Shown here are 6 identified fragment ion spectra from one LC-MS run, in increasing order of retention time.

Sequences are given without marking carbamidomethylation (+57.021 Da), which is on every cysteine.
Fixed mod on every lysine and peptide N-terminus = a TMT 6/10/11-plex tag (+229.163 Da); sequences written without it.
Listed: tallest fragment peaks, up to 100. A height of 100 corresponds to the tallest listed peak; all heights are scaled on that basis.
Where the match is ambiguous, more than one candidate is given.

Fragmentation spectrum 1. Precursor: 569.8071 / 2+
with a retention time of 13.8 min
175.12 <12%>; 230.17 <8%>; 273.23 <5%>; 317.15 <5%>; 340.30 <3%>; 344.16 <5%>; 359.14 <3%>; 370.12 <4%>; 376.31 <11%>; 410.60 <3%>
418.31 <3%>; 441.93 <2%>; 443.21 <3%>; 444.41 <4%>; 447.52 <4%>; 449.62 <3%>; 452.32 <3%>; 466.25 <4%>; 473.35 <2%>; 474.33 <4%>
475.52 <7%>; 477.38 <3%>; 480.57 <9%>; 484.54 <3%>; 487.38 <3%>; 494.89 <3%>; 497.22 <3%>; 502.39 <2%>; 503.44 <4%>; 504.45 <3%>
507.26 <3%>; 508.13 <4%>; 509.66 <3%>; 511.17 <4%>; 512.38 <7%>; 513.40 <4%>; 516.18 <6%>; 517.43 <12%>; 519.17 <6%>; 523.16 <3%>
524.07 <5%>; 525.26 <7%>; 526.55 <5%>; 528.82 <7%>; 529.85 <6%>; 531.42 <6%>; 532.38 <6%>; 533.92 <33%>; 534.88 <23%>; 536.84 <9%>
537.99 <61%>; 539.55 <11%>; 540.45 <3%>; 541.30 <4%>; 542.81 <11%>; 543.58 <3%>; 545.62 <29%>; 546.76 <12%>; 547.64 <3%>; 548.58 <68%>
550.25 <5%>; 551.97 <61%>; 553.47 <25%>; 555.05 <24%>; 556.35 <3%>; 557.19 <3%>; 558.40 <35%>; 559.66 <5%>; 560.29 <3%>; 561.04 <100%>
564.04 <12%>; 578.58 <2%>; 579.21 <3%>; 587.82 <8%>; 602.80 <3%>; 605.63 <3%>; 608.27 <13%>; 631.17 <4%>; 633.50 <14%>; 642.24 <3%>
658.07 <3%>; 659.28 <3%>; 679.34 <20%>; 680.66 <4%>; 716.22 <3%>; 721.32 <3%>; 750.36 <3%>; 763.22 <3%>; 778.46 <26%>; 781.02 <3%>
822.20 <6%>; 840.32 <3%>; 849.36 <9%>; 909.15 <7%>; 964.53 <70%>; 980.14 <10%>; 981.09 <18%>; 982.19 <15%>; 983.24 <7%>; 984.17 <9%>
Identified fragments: [(175.12, "y1 +R"), (659.28, "y6"), (317.15, "b1 +S"), (608.27, "b3 +YQ"), (679.34, "b4 +A"), (778.46, "b5 +V"), (849.36, "b6 +A"), (964.53, "b7 +D"), (344.16, "y3-NH3"), (443.21, "y4-NH3"), (452.32, "a2"), (561.04, "precursor-H2O^2")]
Putative peptide: SYQAVADR, 99%
Modified residues: only the fixed ones
Precursor mass error: +1.3 ppm
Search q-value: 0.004
Protein match: Cytosolic endo-beta-N-acetylglucosaminidase (ENGASE, Q8NFI3)

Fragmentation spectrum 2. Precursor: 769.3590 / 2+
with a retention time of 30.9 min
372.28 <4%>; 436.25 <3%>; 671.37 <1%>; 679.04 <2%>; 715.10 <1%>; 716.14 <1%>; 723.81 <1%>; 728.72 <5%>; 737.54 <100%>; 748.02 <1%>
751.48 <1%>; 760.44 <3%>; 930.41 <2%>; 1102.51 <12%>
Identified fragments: [(436.25, "y3 +M(+15.99)NR"), (671.37, "b4"), (930.41, "b6 +CV"), (1102.51, "b8 +GD"), (760.44, "precursor-H2O^2")]
Putative peptide: GPWTCVGDM(+15.99)NR, 90%
Modified residues: oxidation on M9
Precursor mass error: +1.2 ppm
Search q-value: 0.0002
Protein match: Deoxyribonuclease-2-alpha (DNASE2, O00115)

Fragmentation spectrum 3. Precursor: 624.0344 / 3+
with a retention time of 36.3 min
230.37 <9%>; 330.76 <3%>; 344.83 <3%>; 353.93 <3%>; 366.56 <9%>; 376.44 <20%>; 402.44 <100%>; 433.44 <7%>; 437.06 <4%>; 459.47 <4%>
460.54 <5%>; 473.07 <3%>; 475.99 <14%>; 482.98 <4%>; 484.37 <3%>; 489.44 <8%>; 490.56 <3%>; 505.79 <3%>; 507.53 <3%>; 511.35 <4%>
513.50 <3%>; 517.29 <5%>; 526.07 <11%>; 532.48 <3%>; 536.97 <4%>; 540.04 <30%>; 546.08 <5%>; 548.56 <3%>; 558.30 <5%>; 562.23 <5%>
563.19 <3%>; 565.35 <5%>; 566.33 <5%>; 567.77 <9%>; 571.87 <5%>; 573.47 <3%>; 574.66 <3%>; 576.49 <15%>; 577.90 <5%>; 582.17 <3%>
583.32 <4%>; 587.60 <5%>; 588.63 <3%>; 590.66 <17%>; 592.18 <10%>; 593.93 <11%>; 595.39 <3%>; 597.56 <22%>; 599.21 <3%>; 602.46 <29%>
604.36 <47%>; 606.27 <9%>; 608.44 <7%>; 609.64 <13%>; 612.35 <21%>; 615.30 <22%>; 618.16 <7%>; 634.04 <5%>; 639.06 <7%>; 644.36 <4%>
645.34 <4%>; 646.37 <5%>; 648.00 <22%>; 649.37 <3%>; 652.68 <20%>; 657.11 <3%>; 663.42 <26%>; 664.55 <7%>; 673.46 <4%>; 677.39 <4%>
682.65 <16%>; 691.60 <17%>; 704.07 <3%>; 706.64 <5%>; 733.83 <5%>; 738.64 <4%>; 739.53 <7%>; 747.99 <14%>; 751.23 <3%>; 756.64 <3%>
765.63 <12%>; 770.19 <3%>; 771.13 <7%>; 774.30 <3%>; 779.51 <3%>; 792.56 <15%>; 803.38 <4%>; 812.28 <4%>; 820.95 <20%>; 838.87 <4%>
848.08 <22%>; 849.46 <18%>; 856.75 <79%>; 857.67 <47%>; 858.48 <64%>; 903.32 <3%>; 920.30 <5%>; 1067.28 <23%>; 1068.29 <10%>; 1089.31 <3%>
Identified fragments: [(376.44, "y1 +K"), (489.44, "y2 +I"), (576.49, "y3 +S"), (663.42, "y4 +S"), (792.56, "y5 +E"), (592.18, "y8^2 +DFQ"), (402.44, "b3^2 +TKD"), (475.99, "b4^2 +F"), (540.04, "b5^2 +Q"), (604.36, "b6^2 +E"), (648.00, "b7^2 +S"), (691.60, "b8^2 +S"), (747.99, "b9^2 +I"), (682.65, "b8-H2O^2"), (490.56, "y2 iso1"), (664.55, "y4 iso1")]
Putative peptide: TKDFQESSIK, 99%
Modified residues: only the fixed ones
Precursor mass error: -0.1 ppm
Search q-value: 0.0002
Protein match: BRCA1-A complex subunit RAP80 (UIMC1, Q96RL1)

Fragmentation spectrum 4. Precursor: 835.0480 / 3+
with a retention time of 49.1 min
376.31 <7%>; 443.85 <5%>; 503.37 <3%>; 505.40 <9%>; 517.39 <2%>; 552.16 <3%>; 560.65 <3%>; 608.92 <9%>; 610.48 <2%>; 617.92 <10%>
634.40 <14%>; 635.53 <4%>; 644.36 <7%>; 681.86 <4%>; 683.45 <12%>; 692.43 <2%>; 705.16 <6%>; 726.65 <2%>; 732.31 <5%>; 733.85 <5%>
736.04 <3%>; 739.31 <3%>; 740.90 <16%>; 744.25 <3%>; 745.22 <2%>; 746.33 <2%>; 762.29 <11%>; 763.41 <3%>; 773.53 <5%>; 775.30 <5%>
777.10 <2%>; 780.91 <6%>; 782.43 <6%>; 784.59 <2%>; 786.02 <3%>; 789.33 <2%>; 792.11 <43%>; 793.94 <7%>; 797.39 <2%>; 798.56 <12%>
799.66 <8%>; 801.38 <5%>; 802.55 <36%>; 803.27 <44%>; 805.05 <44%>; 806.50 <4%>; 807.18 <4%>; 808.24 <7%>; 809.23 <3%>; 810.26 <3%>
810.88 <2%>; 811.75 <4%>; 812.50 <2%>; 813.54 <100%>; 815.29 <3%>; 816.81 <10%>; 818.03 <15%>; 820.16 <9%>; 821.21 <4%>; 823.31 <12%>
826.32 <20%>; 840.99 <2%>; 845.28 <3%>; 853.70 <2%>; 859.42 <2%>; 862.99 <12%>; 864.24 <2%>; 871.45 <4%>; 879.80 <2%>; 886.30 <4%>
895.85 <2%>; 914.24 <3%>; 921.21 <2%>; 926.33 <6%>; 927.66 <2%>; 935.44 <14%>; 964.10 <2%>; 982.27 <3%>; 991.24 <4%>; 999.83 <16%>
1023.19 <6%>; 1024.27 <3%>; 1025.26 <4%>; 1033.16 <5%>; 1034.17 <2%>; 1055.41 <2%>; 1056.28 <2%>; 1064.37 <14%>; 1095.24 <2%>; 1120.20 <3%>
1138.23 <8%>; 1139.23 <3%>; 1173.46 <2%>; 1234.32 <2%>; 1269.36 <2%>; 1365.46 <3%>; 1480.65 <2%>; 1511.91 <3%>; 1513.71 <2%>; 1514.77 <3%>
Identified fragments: [(376.31, "y1 +K"), (505.40, "y2 +E"), (634.40, "y3 +E"), (762.29, "y4 +Q"), (1138.23, "y7 +DCT"), (1269.36, "y8 +M"), (739.31, "b4"), (886.30, "b5 +F"), (1234.32, "b8 +FSN"), (617.92, "b8^2"), (1365.46, "b9 +M"), (1480.65, "b10 +D"), (740.90, "b10^2"), (871.45, "b12^2 +CT"), (935.44, "b13^2 +Q"), (999.83, "b14^2 +E"), (1064.37, "b15^2 +E"), (744.25, "y4-H2O"), (608.92, "b8-H2O^2"), (683.45, "b9^2 or y9-H2O^2"), (635.53, "y3 iso1"), (763.41, "y4 iso1"), (1139.23, "y7 iso1")]
Putative peptide: NHEEFFSNMDCTQEEK, 99%
Modified residues: only the fixed ones
Precursor mass error: +1.0 ppm
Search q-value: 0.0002
Protein match: DBF4-type zinc finger-containing protein 2 (ZDBF2, Q9HCK1)

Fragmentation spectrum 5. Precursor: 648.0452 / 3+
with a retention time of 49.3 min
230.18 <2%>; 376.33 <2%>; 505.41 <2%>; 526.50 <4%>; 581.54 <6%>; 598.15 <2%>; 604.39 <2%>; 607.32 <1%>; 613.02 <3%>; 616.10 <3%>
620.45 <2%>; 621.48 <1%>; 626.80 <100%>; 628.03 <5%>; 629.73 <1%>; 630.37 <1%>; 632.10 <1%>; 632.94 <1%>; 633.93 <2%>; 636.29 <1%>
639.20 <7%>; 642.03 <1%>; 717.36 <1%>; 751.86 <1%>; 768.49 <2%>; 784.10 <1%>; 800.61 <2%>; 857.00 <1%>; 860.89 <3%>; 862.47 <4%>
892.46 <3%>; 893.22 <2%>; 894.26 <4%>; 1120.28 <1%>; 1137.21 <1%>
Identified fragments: [(604.39, "y3 +VEK"), (800.61, "y12^2")]
Putative peptide: IAQRPGPM(+15.99)ELVEK, 90%
Modified residues: oxidation on M8
Precursor mass error: +0.7 ppm
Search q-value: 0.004

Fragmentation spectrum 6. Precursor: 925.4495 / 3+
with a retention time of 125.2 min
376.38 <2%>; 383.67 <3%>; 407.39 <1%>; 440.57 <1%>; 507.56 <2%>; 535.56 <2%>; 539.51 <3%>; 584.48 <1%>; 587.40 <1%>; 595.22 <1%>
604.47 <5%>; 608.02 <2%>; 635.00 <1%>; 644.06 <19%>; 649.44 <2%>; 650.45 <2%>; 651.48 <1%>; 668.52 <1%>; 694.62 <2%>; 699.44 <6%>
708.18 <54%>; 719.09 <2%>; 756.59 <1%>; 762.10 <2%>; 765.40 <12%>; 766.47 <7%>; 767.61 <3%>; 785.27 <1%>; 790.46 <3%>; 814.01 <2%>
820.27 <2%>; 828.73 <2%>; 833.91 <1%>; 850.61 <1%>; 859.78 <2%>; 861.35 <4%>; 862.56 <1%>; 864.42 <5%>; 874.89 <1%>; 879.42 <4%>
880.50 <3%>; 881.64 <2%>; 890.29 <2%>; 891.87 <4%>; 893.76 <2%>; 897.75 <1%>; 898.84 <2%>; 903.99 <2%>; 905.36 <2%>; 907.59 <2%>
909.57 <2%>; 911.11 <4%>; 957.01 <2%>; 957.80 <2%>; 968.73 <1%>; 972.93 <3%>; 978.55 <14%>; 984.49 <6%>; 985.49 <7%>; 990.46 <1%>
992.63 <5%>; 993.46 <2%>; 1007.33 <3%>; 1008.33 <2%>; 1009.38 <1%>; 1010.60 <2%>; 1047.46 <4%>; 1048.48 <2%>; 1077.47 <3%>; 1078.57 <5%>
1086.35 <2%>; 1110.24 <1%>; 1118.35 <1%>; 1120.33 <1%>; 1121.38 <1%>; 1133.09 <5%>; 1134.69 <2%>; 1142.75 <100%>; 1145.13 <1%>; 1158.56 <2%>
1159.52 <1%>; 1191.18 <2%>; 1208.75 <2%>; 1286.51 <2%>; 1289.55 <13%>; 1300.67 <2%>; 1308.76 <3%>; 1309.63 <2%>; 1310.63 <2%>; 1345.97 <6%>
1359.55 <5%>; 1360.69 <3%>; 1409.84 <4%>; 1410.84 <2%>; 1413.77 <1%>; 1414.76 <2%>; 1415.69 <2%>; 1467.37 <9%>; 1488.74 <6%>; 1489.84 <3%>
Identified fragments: [(604.47, "y5"), (790.46, "y6 +W"), (861.35, "y7 +A"), (1047.46, "y8 +W"), (1359.55, "y12"), (1488.74, "y13 +E"), (644.06, "b10^2"), (1415.69, "b11 +E"), (708.18, "b11^2"), (864.42, "b15^2"), (1134.69, "b19^2"), (1048.48, "y8 iso1"), (1360.69, "y12 iso1"), (1489.84, "y13 iso1")]
Putative peptide: GASRPWEGTDEPGSAWAWPGFQR, 99%
Modified residues: only the fixed ones
Precursor mass error: +2.4 ppm
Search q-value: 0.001
Protein match: Torsin-3A (TOR3A, Q9H497)

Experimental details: This one is from Homo sapiens. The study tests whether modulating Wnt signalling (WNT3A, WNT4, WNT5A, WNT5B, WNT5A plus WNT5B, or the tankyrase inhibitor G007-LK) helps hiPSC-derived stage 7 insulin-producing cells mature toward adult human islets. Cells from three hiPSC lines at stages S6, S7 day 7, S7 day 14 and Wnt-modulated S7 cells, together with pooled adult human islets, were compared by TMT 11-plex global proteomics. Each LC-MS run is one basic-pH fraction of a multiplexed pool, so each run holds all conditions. Sample details: run type: fraction series; material: hiPSC-derived pancreatic endocrine cells and adult pancreatic islets (mixed in TMT pool); extract: basic pH reversed-phase peptide fraction. Digest: trypsin. Acquired on Orbitrap Fusion with CID. Fragment m/z values are accurate only to about 0.5.